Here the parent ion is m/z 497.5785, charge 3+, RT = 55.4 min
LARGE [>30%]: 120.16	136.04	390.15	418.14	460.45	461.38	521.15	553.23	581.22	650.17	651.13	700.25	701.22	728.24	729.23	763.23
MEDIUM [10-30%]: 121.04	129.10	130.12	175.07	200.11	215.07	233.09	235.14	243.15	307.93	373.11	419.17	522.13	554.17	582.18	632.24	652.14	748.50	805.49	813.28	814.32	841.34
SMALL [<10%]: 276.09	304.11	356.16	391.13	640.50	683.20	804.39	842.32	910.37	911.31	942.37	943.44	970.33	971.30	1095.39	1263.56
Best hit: RNFYFLEMNTR
How sure: 99%
Alternatives: nothing close
Elemental formula: C67H99N19O18S | Error: +0.0 ppm | Explained intensity: 66% | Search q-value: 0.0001 | Species: Xenopus laevis | Order taken from the database: R1-F3
Peak identities: 175.07: y1, 276.09: y2, 390.15: y3, 521.15: y4, 650.17: y5, 763.23: y6, 910.37: y7, 418.14: b3, 581.22: b4, 728.24: b5, 841.34: b6, 970.33: b7, 632.24: y5-H2O, 129.10: a1, 243.15: a2, 553.23: a4, 942.37: a7, 373.11: y3-NH3 or y6-H2O(2+), 120.16: Imm-F, 136.04: Imm-Y, 391.13: y3+i, 419.17: b3+i, 522.13: y4+i, 582.18: b4+i, 651.13: y5+i, 842.32: b6+i

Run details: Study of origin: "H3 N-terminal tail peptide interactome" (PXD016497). Organism: Xenopus laevis. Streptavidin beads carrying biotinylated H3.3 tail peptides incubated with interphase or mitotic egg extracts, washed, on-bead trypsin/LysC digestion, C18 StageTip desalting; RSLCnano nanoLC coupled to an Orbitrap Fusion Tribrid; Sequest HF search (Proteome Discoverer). Experimental condition: material: egg extract; extract: biotinylated H3.3 N-terminal tail peptide pull-down, streptavidin beads. The digestion used trypsin. Fragmented using HCD. The fragment scans are low resolution (about ±0.5 m/z).